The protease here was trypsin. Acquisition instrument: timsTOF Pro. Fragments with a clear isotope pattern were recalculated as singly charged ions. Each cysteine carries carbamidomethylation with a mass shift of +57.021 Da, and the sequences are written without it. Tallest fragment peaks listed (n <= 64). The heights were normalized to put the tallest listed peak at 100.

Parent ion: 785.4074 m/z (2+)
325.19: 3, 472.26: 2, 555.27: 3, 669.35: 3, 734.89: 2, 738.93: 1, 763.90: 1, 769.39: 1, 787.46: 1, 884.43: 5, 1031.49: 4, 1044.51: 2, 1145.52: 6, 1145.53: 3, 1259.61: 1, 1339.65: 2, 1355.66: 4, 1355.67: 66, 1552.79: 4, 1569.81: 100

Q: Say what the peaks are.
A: 325.19 internal PLN, 472.26 internal PLNF, 555.27 y5, 669.35 y11-H2O^2, 734.89 y12^2, 769.39 y6, 884.43 y7, 1031.49 y8, 1145.53 y9, 1355.67 y11, 1569.81 precursor

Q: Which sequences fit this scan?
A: TLPLNFDK[+86.0368]AGDHR
Probability: 0.90

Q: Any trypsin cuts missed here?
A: The peptide contains none.